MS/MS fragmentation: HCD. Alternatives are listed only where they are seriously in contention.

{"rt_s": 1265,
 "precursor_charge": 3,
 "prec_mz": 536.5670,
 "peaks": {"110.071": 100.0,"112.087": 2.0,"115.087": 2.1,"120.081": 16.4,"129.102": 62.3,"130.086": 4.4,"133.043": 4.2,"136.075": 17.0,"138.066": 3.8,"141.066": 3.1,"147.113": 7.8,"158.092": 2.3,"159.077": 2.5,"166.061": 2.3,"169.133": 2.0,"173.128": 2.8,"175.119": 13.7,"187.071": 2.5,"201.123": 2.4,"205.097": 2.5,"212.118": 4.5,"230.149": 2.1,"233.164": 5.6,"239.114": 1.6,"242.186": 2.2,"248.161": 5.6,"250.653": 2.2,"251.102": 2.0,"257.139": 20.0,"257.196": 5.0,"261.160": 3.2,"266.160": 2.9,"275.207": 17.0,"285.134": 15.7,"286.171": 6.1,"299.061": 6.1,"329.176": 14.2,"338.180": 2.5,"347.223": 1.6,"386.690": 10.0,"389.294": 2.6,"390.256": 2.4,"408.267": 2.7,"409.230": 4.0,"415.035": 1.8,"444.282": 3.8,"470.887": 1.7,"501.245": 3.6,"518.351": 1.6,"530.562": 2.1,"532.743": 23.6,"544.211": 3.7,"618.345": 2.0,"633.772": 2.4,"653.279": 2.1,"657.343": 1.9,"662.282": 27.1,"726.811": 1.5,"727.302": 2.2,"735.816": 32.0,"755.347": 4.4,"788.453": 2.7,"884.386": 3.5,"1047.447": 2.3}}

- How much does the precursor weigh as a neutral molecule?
  1606.679 Da = 3 × (m/z − 1.00728).

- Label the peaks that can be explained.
  175.119 y1 +R; 338.180 y2 +Y; 501.245 y3 +Y; 657.343 y4 +R; 329.176 y4^2+; 386.690 y5^2+ +D; 532.743 y7^2+ +YE; 633.772 y9^2+ +SD; 662.282 y10^2+ +G; 735.816 y11^2+ +F; 285.134 b2 +HF; 544.211 b5 +GSD; 158.092 y1-NH3; 755.347 y5-NH3; 884.386 y6-NH3; 1047.447 y7-NH3; 653.279 y10-H2O^2+; 726.811 y11-H2O^2+; 727.302 y11-NH3^2+; 257.139 a2; 530.562 precursor-H2O^3+; 205.097 internal FG; 110.071 immonium H; 112.087 immonium R-NH3; 120.081 immonium F; 136.075 immonium Y

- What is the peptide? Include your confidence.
  HFGSDYEDRYYR
P(correct): 99%

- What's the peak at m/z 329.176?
  m/z 329.176: y4^2+, the last 4 residues (RYYR), charge 2+.

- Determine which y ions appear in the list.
  y1, y2, y3, y4, y5, y7, y9, y10 and y11.

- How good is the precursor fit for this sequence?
  The calculated m/z is 536.5673, so the error is -0.6 ppm.